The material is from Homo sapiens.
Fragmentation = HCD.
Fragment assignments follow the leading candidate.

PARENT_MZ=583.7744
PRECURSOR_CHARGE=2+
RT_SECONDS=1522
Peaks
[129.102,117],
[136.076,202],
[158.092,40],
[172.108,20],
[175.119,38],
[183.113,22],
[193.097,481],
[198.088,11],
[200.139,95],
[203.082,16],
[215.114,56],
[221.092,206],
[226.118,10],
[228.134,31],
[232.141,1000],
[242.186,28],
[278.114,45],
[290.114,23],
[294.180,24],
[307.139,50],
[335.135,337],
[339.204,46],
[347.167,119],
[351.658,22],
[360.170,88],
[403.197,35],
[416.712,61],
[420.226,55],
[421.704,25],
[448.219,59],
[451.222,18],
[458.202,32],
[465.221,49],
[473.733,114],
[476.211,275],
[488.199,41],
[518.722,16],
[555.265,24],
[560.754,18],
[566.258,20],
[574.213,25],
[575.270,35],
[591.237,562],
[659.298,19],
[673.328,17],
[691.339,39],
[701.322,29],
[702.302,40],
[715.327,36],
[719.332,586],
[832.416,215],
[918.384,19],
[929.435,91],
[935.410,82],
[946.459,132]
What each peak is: y1 +R = 175.119 | y2 +G = 232.141 | y3 +D = 347.167 | y4 +E = 476.211 | y5 +D = 591.237 | y6 +K = 719.332 | y6^2 = 360.170 | y7 +L = 832.416 | y7^2 = 416.712 | y8 +N = 946.459 | y8^2 = 473.733 | y9^2 +Y = 555.265 | b2 +GY = 221.092 | b3 +N = 335.135 | b4 +L = 448.219 | b6 +KD = 691.339 | b8 +ED = 935.410 | y1-NH3 = 158.092 | y2-NH3 = 215.114 | y4-H2O = 458.202 | y5-NH3 = 574.213 | y6-H2O = 701.322 | y6-NH3 = 702.302 | y6-NH3^2 = 351.658 | y8-NH3 = 929.435 | y8-NH3^2 = 465.221 | b2-H2O = 203.082 | b6-H2O = 673.328 | b8-NH3 = 918.384 | a2 = 193.097 | a3 = 307.139 | a4 = 420.226 | NL-CO internal = 200.139 | NL internal = 228.134 | LK internal = 242.186 | YN internal = 278.114 | KDED internal = 488.199 | immonium Y = 136.076
Ranking:
- GYNLKDEDGR 0.99
PTMs: none | Chemical formula: C48H75N15O19 | Calculated monoisotopic mass: 1165.5364 Da | Precursor error: -1.8 ppm | Matched intensity: 92% | Bonds covered: 9 of 9 | Protein match: Serine/threonine-protein phosphatase 2A 55 kDa regulatory subunit B delta isoform (PPP2R2D, Q66LE6) | Order not shown by the fragments: none